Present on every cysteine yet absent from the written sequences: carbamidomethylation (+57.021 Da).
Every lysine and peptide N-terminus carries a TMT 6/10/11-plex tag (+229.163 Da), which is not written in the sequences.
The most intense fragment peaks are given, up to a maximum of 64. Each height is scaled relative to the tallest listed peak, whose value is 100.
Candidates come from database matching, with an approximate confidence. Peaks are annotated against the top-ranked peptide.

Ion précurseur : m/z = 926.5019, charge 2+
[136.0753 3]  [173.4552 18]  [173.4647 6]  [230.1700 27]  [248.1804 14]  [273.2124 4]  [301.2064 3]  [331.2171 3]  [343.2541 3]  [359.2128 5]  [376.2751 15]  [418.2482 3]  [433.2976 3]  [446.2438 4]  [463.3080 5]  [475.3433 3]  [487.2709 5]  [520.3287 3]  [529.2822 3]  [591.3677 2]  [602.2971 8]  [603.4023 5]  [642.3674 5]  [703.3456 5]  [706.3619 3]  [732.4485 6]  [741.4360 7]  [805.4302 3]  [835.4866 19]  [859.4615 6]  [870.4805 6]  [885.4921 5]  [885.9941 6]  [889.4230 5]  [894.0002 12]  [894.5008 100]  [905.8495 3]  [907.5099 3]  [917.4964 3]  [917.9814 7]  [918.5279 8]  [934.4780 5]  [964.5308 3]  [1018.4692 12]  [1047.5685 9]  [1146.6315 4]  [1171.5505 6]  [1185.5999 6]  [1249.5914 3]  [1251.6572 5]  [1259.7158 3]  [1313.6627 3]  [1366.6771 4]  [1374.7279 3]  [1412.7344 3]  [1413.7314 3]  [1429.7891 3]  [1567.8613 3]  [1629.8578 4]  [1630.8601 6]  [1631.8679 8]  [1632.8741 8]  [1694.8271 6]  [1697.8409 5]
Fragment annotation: 376.2751 y1 | 475.3433 y2 | 603.4023 y3 | 732.4485 y4 | 918.5279 y5 | 1047.5685 y6 | 1146.6315 y7 | 1259.7158 y8 | 359.2128 b1 | 446.2438 b2 | 706.3619 b4 | 805.4302 b5 | 934.4780 b6 | 1249.5914 b8 | 1429.7891 y10-CH4SO | 529.2822 b3-CH4SO | 642.3674 b4-CH4SO | 741.4360 b5-CH4SO | 870.4805 b6-CH4SO | 1185.5999 b8-CH4SO | 1313.6627 b9-CH4SO | 331.2171 a1 | 418.2482 a2 | 894.5008 parent-CH4SO(2+) | 917.4964 parent-H2O(2+) | 917.9814 parent-NH3(2+) | 230.1700 whole tag
Candidates, best first:
1. ESM[Oxidation]LVEWEQVK (99%)
Modified residues: oxidation on M3; Molecular formula: C77[13C]8H136N16[15N]2O25S; Mass error: +2.1 ppm; Intensity explained: 53%; Bonds covered: 10 of 10; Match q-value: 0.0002; Protein: Nuclear pore complex protein Nup93 (NUP93, Q8N1F7); Position in protein: 131-141; Measured neutral mass: 1850.989 Da
Looks chimeric with: AADDTWEPFASGK, 2+, precursor 926.98. Ions: 433.2976 y2 | 487.2709 b3 | 520.3287 y3 | 591.3677 y4 | 602.2971 b4 | 703.3456 b5 | 835.4866 y6 | 889.4230 b6 | 964.5308 y7 | 1018.4692 b7 | 1251.6572 y9 | 1366.6771 y10

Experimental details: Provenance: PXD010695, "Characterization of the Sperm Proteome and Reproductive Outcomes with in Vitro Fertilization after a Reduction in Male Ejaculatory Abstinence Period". Sampled organism(s): Homo sapiens. Sample details: material: sperm from semen; clinical group: normal. Proteolysis: trypsin. MS instrument: Orbitrap Fusion | fragmentation: HCD.